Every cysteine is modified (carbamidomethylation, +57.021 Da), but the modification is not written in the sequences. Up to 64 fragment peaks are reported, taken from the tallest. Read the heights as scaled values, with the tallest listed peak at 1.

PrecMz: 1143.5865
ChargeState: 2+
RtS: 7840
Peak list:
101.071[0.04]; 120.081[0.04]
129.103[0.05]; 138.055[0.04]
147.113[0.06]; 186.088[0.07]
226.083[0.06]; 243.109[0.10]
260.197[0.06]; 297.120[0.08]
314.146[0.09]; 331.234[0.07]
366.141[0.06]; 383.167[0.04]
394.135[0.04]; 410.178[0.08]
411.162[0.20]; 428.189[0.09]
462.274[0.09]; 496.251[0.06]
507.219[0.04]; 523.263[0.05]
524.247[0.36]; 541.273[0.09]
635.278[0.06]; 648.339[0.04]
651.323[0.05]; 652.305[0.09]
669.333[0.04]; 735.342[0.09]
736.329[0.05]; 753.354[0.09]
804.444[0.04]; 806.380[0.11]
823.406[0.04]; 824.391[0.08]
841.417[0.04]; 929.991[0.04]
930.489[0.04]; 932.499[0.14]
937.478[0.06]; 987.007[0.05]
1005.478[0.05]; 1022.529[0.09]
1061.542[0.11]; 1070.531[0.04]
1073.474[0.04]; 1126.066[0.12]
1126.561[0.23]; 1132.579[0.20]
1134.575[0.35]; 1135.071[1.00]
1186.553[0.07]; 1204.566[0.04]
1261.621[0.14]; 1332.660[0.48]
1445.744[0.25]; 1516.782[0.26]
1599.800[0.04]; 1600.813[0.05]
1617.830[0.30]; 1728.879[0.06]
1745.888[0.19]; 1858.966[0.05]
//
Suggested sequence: QNANLQTAIAEAEQRGEMALK
Est. probability: 0.99
Chemical formula: C94H160N30O34S; Calculated monoisotopic mass: 2285.1434 Da; Error: +6.6 ppm; Matched intensity: 83%; Bond coverage: 18 of 20; Source protein: Keratin, type II cytoskeletal 2 oral (KRT76, Q01546); Organism: Homo sapiens; Residues the ladder does not order: Q1-N2, G16-E17
Fragment matches: 101.071 a1, 129.103 y1-18, 147.113 y1, 186.088 int NA, 226.083 b2-17, 243.109 b2, 260.197 y2, 297.120 b3-17, 314.146 b3, 331.234 y3, 410.178 b4-18, 411.162 b4-17, 428.189 b4, 462.274 y4, 523.263 b5-18, 524.247 b5-17, 541.273 b5, 648.339 y6, 651.323 b6-18, 652.305 b6-17, 669.333 b6, 753.354 b7-17, 804.444 y7, 823.406 b8-18, 824.391 b8-17, 841.417 b8, 929.991 y17(2+), 930.489 y17(2+)+i, 932.499 y8, 937.478 b9-17, 987.007 y18(2+), 1005.478 b19-17(2+), 1022.529 y19(2+), 1061.542 y9, 1070.531 b20(2+), 1132.579 y10, 1134.575 parent-18(2+), 1135.071 parent-17(2+), 1261.621 y11, 1332.660 y12, 1445.744 y13, 1516.782 y14, 1600.813 y15-17, 1617.830 y15, 1745.888 y16, 1858.966 y17

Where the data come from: The sample originates from Homo sapiens. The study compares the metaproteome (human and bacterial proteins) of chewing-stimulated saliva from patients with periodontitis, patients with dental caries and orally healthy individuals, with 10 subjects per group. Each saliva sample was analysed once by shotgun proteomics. Recorded for this sample: material: stimulated saliva; extract: LysC and trypsin digest; method: nano-LC C18 reversed phase, Q Exactive HF, top12 DDA HCD. Cleaved with trypsin. Ion dissociation was performed by HCD.